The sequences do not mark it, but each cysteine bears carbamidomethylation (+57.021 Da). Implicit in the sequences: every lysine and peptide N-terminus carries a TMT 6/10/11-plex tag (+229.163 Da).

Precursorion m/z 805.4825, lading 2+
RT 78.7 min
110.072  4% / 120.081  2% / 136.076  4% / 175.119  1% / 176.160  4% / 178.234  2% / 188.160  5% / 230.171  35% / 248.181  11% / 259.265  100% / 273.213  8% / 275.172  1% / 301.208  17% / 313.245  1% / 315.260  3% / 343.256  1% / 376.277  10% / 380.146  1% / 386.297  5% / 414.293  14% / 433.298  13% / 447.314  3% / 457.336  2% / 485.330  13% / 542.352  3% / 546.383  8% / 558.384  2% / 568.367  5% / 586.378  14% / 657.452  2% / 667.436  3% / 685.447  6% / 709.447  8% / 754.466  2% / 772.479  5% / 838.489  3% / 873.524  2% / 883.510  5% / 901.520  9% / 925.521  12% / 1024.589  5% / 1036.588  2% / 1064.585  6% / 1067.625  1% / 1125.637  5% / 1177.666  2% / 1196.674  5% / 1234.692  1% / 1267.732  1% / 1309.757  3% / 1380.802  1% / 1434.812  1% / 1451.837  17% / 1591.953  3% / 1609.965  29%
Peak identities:
136.076  imm Y
230.171  intact tag
273.213  a1
301.208  b1
376.277  y1
380.146  int. SEY
386.297  a2
414.293  b2
433.298  y2
457.336  a3
485.330  b3
546.383  y3
558.384  a4
568.367  b4-H2O
586.378  b4
657.452  a5
667.436  b5-H2O
685.447  b5
709.447  y4
754.466  b6-H2O
772.479  b6
838.489  y5
873.524  a7
883.510  b7-H2O
901.520  b7
925.521  y6
1024.589  y7
1036.588  a8
1064.585  b8
1125.637  y8
1177.666  b9
1196.674  y9
1234.692  b10
1309.757  y10
1609.965  p
Proposed sequence: ALATVSEYLGK
Probability: 99%
Formula: C68[13C]8H126N14[15N]2O21
Calculated mass: 1608.9493 Da
Precursor mass error: +0.7 ppm
Source protein: 1-pyrroline-5-carboxylate dehydrogenase 2 (putC, P94391)
Protein positions: 25-35
Neutral mass: 1608.950 Da

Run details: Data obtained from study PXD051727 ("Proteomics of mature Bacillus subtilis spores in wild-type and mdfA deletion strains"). In terms of species, the sample is from Bacillus subtilis PY79. The sample: strain: PY79; material: mature spores; extract: high pH reversed-phase peptide fraction; fraction: 6. Protease: trypsin. Instrument = Orbitrap Fusion.